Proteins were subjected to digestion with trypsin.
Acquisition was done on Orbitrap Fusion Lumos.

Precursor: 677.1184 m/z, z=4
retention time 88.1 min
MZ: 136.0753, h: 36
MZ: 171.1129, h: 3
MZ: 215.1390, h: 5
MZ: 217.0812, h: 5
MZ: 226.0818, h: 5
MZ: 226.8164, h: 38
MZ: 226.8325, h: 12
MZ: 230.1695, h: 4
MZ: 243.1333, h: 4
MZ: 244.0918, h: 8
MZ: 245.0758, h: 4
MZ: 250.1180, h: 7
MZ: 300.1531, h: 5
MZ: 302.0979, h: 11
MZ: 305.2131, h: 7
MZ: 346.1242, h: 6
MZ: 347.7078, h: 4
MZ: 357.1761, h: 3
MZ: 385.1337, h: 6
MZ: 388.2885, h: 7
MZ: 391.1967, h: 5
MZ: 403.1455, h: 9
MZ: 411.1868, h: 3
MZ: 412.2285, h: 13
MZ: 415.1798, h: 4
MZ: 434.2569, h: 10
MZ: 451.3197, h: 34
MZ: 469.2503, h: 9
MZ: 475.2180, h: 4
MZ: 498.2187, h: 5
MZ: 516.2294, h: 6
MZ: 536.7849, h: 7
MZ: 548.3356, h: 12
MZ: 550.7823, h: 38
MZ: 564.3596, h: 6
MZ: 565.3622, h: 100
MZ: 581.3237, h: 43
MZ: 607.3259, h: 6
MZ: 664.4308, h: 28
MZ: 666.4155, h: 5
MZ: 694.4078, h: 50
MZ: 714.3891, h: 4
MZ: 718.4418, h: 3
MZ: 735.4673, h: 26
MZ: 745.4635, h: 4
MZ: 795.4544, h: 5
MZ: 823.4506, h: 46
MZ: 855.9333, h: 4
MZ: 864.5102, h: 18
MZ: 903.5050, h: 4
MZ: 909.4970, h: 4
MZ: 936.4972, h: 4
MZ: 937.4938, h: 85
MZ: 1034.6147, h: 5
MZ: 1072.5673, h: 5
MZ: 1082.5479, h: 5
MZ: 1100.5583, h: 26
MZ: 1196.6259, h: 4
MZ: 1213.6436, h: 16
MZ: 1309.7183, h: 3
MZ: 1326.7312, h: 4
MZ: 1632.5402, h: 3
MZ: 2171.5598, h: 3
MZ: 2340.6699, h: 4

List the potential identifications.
{"[TMTpro]-EFLENYLLTDEGLEAVNK[TMTpro]": "confident, 99%"}

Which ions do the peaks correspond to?
y2 (565.3622); b5 (937.4938); b3 (694.4078); b4 (823.4506); b2 (581.3237); Imm-Y (136.0753); y1 (451.3197); y3 (664.4308); b6 (1100.5583); y4 (735.4673); y5 (864.5102); b7 (1213.6436); y2-NH3 (548.3356); internal DEG (302.0979); b1 (434.2569); internal TDEG (403.1455); internal EN (244.0918); tag ion (305.2131); internal TDE (346.1242); internal EN-H2O (226.0818); internal NYL (391.1967); a6 (1072.5673); a4 (795.4544); y7 (1034.6147); internal LT (215.1390); internal EGL (300.1531); b6-H2O (1082.5479); a3 (666.4155); internal TD (217.0812); a5 (909.4970); b8 (1326.7312); internal DEGL (415.1798); internal DE (245.0758); internal LE (243.1333); y4-NH3 (718.4418); internal LEN (357.1761); internal GL (171.1129)

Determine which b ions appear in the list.
b1, b2, b3, b4, b5, b6, b7 and b8.

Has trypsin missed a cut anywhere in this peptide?
Missed sites: 0.

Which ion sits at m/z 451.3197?
m/z 451.3197, ion y1, the last residue (K), charge 1+.